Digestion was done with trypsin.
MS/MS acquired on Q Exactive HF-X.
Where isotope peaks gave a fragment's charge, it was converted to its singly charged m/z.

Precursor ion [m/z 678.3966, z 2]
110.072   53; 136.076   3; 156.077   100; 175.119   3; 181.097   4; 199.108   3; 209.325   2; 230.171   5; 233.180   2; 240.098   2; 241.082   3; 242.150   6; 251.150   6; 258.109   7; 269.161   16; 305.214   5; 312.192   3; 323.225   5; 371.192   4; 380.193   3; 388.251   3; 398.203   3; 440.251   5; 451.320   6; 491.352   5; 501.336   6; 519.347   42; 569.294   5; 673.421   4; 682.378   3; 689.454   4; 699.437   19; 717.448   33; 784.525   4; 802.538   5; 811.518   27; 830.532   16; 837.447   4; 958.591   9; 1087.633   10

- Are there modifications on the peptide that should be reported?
  Yes. Reportable: a TMTpro tag on the N-terminus.

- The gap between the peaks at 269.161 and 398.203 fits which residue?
  The separation is 129.042, consistent with glutamate (E) at residue mass 129.043.

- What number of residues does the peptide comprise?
  Number of residues: 9.

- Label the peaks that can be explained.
  imm H = 110.072, y1 = 156.077, internal PT-H2O = 181.097, internal PT = 199.108, internal QE-H2O = 240.098, internal LQ = 242.150, y2-H2O = 251.150, internal QE = 258.109, y2 = 269.161, whole tag = 305.214, internal LPT = 312.192, internal LQE = 371.192, y3-H2O = 380.193, y3 = 398.203, internal PTLQ = 440.251, a2 = 491.352, b2-H2O = 501.336, b2 = 519.347, internal PTLQE = 569.294, internal PTLQEL = 682.378, a4 = 689.454, b4-H2O = 699.437, b4 = 717.448, a5 = 802.538, b5 = 830.532, y7 = 837.447, b6 = 958.591, b7 = 1087.633

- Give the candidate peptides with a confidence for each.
  [TMTpro]-TLPTLQELH 0.99

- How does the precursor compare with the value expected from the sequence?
  The calculated m/z is 678.3963, so the error is +0.4 ppm.

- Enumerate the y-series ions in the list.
  y1, y2, y3 and y7.

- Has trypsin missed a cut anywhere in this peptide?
  None present.

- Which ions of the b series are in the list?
  b2, b4, b5, b6 and b7.